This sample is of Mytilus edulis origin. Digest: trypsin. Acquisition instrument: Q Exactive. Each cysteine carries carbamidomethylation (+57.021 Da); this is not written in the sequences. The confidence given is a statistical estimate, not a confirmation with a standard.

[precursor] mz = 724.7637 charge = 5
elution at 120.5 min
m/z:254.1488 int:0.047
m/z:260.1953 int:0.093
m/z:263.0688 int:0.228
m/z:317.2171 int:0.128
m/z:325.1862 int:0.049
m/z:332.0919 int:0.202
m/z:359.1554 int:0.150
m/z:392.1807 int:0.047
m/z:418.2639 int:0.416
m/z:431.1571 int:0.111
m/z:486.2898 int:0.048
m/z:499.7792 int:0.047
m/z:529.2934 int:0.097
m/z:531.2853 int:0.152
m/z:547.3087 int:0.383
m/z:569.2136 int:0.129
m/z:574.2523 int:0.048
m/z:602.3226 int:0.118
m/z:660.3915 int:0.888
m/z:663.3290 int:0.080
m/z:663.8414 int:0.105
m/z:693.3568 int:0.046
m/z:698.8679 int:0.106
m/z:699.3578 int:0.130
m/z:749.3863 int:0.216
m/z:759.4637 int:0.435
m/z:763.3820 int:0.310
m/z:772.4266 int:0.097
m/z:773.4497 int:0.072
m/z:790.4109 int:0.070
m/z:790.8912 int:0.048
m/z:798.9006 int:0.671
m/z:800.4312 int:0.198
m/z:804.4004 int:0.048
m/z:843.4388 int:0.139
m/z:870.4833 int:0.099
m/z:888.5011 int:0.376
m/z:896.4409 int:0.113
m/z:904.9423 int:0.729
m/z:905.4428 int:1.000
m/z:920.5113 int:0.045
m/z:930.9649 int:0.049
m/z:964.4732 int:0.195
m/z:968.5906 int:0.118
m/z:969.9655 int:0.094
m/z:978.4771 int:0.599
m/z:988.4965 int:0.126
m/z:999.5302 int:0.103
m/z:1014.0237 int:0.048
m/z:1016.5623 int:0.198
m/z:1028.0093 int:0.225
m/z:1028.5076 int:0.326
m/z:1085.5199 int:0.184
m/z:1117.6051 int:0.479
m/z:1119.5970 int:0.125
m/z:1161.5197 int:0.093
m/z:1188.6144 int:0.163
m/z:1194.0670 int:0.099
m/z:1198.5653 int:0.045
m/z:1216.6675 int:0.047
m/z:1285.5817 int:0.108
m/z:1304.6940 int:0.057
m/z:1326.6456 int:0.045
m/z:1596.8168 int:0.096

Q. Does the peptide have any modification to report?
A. Modified: yes (oxidation on M21).

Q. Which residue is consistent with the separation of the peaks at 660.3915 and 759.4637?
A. The two peaks differ by 99.0722; this matches valine (V), residue mass 99.0684.

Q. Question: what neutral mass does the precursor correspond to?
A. It is 3618.782 Da, since (m/z − 1.00728) × 5 gives that value.

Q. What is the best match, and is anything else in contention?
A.
1. GPVNTDKYLSIHAEAPDFVDM(ox)SVTQEVLETGIK, probability 99%

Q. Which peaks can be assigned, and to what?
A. b3 (254.1488), y2 (260.1953), int. DM(ox) (263.0688), y3 (317.2171), int. TQE (359.1554), y4 (418.2639), y9-H2O++ (499.7792), y5-H2O (529.2934), y5 (547.3087), int. PDFVD (574.2523), y6 (660.3915), b13++ (698.8679), y7 (759.4637), b14++ (763.3820), b15++ (798.9006), y8-H2O (870.4833), y8 (888.5011), b17++ (904.9423), b17++ 13C (905.4428), b18-NH3++ (969.9655), b18++ (978.4771), b9 (988.4965), y9-NH3 (999.5302), y9 (1016.5623), b19++ (1028.0093), b19++ 13C (1028.5076), b20++ (1085.5199), y10 (1117.6051), b11 (1188.6144), y11 (1216.6675), b15 (1596.8168)
Looks chimeric with: DLYANTVLSGGSTM(ox)FAGIADR (3+), giving b3 (392.1807), y5 (531.2853), y6 (602.3226), y7 (749.3863), y13 (1285.5817)